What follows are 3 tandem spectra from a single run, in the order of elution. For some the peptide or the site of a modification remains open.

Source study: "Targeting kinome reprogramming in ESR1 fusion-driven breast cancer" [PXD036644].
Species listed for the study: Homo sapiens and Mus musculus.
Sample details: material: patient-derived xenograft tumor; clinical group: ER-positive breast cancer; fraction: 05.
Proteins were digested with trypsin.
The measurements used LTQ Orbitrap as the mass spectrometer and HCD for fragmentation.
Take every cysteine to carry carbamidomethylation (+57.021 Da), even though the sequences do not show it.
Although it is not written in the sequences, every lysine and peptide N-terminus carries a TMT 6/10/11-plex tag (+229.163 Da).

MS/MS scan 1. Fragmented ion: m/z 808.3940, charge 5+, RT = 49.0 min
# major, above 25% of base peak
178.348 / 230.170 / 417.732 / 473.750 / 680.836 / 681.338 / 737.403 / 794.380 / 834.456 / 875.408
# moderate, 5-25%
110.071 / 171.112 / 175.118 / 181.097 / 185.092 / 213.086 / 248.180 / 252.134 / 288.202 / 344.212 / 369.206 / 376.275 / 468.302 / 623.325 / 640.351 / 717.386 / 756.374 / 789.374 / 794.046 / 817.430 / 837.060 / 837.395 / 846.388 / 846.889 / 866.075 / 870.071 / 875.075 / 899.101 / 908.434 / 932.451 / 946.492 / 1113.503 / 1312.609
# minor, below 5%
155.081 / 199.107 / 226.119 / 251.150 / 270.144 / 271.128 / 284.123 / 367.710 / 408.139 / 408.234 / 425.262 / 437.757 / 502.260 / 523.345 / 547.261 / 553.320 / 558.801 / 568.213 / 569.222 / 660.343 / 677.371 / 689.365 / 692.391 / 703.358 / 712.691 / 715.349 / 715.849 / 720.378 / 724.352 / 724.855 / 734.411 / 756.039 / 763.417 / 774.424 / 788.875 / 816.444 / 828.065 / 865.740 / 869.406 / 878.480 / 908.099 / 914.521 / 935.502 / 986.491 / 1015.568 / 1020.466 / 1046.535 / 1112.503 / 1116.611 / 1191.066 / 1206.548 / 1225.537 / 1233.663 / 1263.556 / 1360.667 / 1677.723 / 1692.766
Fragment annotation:
- 175.118: y1
- 288.202: y2
- 425.262: y3
- 553.320: y4
- 640.351: y5
- 737.403: y6
- 369.206: y6²⁺
- 834.456: y7
- 417.732: y7²⁺
- 1046.535: y9
- 344.212: b1
- 734.411: b4
- 367.710: b4²⁺
- 946.492: b6
- 473.750: b6²⁺
- 502.260: b7²⁺
- 558.801: b8²⁺
- 623.325: b9²⁺
- 1360.667: b10
- 680.836: b10²⁺
- 724.352: b11²⁺
- 788.875: b12²⁺
- 846.388: b13²⁺
- 712.691: b15³⁺
- 794.046: b17³⁺
- 837.060: b18³⁺
- 875.075: b19³⁺
- 908.099: b20³⁺
- 408.234: y3-NH3
- 720.378: y6-NH3
- 816.444: y7-H2O
- 817.430: y7-NH3
- 932.451: y8-NH3
- 717.386: b4-NH3
- 986.491: b7-NH3
- 715.349: b11-H2O²⁺
- 171.112: int(GL)
- 181.097: int(PT-H2O)
- 185.092: int(PS)
- 199.107: int(PT)
- 213.086: int(PD)
- 251.150: int(HL)
- 252.134: int(PTA-H2O)
- 270.144: int(PTA)
- 284.123: int(APD)
- 547.261: int(PPSQH)
- 660.343: int(PPSQHL)
- 689.365: int(EDSK)
- 110.071: imm H
- 230.170: tag ion
- 681.338: b10²⁺+i
- 715.849: b11-H2O²⁺+i
- 724.855: b11²⁺+i
- 789.374: b12²⁺+i
- 794.380: b17³⁺+i
- 837.395: b18³⁺+i
- 846.889: b13²⁺+i
- 875.408: b19³⁺+i
- 908.434: b20³⁺+i
ID: NFSRPDGLEDSEDSKEDENVPTAPDPPSQHLR selected as M+1 (0.55); NFSRPDGLEDSEDSKEDEN[Deamidated]VPTAPDPPSQHLR (0.45)
From protein: Tax1-binding protein 1 (TAX1BP1, Q86VP1)

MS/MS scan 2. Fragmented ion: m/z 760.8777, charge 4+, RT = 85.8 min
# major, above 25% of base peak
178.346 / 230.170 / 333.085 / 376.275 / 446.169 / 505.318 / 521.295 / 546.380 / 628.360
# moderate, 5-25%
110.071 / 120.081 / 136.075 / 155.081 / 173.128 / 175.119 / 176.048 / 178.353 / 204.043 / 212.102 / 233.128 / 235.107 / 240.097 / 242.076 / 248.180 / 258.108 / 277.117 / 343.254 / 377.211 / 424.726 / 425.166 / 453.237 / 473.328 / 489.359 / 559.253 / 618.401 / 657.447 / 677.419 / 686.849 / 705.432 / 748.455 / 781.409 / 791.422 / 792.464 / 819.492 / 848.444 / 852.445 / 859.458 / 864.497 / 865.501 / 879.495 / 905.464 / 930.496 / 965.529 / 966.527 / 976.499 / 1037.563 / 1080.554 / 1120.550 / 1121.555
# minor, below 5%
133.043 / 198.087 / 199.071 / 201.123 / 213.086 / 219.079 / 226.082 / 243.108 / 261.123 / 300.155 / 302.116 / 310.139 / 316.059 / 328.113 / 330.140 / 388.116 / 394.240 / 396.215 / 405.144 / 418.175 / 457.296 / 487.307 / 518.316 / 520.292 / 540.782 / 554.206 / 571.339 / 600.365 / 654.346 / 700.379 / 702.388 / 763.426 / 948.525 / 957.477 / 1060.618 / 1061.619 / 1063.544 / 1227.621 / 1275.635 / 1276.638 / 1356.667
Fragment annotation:
- 376.275: y1
- 505.318: y2
- 618.401: y3
- 705.432: y4
- 792.464: y5
- 879.495: y6
- 966.527: y7
- 1037.563: y8
- 343.254: b1
- 487.307: y2-H2O
- 948.525: y7-H2O
- 300.155: int(ALD)
- 120.081: imm F
- 133.043: imm C(cam)
- 136.075: imm Y
- 230.170: tag ion
ID: LCYVALDFEQEMAMAASSSSLEK selected as M+2 (0.90)
From protein: POTE ankyrin domain family member I (POTEI, P0CG38)

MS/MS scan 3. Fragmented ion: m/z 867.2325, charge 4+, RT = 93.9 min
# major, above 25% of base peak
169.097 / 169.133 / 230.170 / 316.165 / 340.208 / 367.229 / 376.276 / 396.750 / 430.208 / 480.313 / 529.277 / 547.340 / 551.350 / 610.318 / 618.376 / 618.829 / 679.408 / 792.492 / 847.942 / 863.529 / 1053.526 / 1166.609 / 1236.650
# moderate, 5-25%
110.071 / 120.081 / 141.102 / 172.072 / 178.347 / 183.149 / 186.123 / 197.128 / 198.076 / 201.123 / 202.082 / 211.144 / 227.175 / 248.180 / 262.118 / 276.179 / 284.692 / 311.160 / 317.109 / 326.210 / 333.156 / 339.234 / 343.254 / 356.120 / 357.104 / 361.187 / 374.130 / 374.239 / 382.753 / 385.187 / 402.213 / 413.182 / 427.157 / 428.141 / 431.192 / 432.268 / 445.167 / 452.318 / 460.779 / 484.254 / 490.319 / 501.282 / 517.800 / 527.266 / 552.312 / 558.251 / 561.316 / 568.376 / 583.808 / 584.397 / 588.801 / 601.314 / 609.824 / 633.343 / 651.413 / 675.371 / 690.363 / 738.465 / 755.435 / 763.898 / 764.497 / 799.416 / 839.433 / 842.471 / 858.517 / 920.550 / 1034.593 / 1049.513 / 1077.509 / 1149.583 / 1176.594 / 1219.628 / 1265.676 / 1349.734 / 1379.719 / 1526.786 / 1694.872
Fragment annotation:
- 376.276: y1
- 490.319: y2
- 547.340: y3
- 618.376: y4
- 755.435: y5
- 842.471: y6
- 1053.526: y9
- 527.266: y9²⁺
- 1166.609: y10
- 583.808: y10²⁺
- 1265.676: y11
- 633.343: y11²⁺
- 1379.719: y12
- 690.363: y12²⁺
- 1526.786: y13
- 763.898: y13²⁺
- 799.416: y14²⁺
- 1694.872: y15
- 847.942: y15²⁺
- 367.229: b1
- 480.313: b2
- 551.350: b3
- 276.179: b3²⁺
- 679.408: b4
- 340.208: b4²⁺
- 792.492: b5
- 396.750: b5²⁺
- 863.529: b6
- 432.268: b6²⁺
- 920.550: b7
- 460.779: b7²⁺
- 1034.593: b8
- 517.800: b8²⁺
- 561.316: b9²⁺
- 1236.650: b10
- 618.829: b10²⁺
- 1349.734: b11
- 675.371: b11²⁺
- 1149.583: y10-NH3
- 839.433: y15-NH3²⁺
- 552.312: b9-H2O²⁺
- 1219.628: b10-NH3
- 609.824: b10-H2O²⁺
- 610.318: b10-NH3²⁺
- 339.234: a1
- 452.318: a2
- 651.413: a4
- 764.497: a5
- 141.102: int(PA-CO)
- 169.097: int(PA)
- 169.133: int(PV-CO)
- 172.072: int(GN)
- 183.149: int(LP-CO)
- 197.128: int(PV)
- 202.082: int(NS)
- 211.144: int(LP)
- 227.175: int(LI)
- 262.118: int(FN)
- 316.165: int(PAF)
- 317.109: int(NSD)
- 333.156: int(AFN)
- 361.187: int(FNV)
- 374.130: int(GNSD)
- 430.208: int(PAFN)
- 529.277: int(PAFNV)
- 110.071: imm H
- 120.081: imm F
- 230.170: tag ion
ID: HIAQLAGNSDLILPVPAFNVIN[Ammonia-loss]GGSHAGNK (0.70)